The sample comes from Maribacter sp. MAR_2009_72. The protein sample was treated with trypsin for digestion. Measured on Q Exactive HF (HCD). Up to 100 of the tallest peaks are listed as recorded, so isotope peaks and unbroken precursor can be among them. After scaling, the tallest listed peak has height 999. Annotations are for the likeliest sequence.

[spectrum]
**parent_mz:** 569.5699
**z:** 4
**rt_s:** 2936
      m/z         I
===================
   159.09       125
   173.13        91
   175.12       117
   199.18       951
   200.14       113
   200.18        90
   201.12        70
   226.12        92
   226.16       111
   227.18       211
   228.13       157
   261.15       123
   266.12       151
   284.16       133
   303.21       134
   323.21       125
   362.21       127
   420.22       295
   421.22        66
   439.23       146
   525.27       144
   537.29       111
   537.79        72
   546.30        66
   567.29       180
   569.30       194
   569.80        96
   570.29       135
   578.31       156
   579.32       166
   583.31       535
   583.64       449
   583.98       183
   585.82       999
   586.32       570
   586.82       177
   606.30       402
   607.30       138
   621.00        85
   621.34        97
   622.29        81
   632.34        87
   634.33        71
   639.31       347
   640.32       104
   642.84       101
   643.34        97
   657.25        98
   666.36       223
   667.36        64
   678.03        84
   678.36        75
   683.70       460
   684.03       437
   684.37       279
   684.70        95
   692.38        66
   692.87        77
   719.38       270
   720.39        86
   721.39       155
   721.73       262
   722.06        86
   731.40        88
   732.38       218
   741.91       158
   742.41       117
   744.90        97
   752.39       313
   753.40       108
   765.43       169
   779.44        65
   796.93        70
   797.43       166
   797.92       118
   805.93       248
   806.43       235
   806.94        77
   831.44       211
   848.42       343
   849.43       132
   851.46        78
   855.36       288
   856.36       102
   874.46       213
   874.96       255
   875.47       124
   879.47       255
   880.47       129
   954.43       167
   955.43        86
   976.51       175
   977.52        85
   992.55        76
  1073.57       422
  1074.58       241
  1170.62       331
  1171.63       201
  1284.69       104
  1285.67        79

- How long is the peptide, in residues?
  20 residues long.

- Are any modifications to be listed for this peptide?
  No, none.

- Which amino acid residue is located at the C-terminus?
  Arginine, i.e. R.

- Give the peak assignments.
  Imm-W (159.09), internal LS-CO (173.13), y1 (175.12), a2 (199.18), internal QV-CO (200.14), a2 M+1 (200.18), internal LS (201.12), internal PK (226.16), b2 (227.18), internal QV (228.13), internal HQ (266.12), internal PPK (323.21), y4 (420.22), y4 M+1 (421.22), internal STIH (439.23), y9++ (537.29), y9++ M+1 (537.79), y15+++ (583.31), y15+++ M+1 (583.64), y15+++ M+2 (583.98), y10++ (585.82), y10++ M+1 (586.32), y10++ M+2 (586.82), y5 (606.30), y5 M+1 (607.30), y16+++ (621.00), y16+++ M+1 (621.34), y11-NH3++ (634.33), y11++ (642.84), y11++ M+1 (643.34), y18+++ (683.70), y18+++ M+1 (684.03), y18+++ M+2 (684.37), y18+++ M+3 (684.70), y12++ (692.38), y6 (719.38), y6 M+1 (720.39), y19+++ (721.39), y19+++ M+1 (721.73), y19+++ M+2 (722.06), y13++ (741.91), y13++ M+1 (742.41), y14-H2O++ (796.93), y14-NH3++ (797.43), y14-NH3++ M+1 (797.92), y14++ (805.93), y14++ M+1 (806.43), y14++ M+2 (806.94), y7 (848.42), y7 M+1 (849.43), y15++ (874.46), y15++ M+1 (874.96), y15++ M+2 (875.47), y8 (976.51), y8 M+1 (977.52), y9 (1073.57), y9 M+1 (1074.58), y10 (1170.62), y10 M+1 (1171.63), y11 (1284.69)

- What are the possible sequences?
  * LLSTIHQVVNPPKELWGTSR | 0.99

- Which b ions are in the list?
  b2.

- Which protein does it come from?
  2-oxoglutarate-dependent ethylene/succinate-forming enzyme (SAMN05192545_1250, A0ABY0UAT3, Maribacter dokdonensis), residues 246 to 265 (not unique: other genes encoding it, 2).

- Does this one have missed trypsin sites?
  The chain stayed uncut after K13, which makes 1.

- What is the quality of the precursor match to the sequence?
  Since the calculated m/z is 569.5694, the error works out to +0.9 ppm.